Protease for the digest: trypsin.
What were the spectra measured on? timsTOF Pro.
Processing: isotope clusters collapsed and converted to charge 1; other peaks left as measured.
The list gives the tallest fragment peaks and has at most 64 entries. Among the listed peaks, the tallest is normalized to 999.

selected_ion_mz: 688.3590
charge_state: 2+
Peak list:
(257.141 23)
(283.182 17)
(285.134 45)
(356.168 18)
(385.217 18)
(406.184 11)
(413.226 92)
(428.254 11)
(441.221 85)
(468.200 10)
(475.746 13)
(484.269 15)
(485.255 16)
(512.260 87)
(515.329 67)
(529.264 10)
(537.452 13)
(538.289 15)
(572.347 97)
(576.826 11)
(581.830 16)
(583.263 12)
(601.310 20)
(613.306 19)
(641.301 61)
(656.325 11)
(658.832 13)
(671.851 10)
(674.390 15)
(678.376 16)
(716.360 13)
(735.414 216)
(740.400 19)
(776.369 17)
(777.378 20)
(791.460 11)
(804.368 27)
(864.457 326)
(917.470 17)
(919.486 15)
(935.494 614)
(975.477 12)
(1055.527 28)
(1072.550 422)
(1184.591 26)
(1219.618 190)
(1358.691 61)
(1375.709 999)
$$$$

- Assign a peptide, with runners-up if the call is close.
  GVFHAEYGLLNR 99%

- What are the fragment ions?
  257.141 is int FH-CO, 285.134 is int FH, 356.168 is int FHA, 385.217 is y3-NH3, 413.226 is a4, 441.221 is b4, 484.269 is a5, 512.260 is b5, 515.329 is y4, 572.347 is y5, 601.310 is b11²⁺, 613.306 is a6, 641.301 is b6, 735.414 is y6, 776.369 is a7, 804.368 is b7, 864.457 is y7, 917.470 is y8-H2O, 935.494 is y8, 1055.527 is y9-NH3, 1072.550 is y9, 1219.618 is y10, 1375.709 is precursor

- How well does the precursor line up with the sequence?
  The theoretical value, m/z 688.3595, yields a relative error of -0.7 ppm.

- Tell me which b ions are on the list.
  b4, b5, b6, b7 and b11.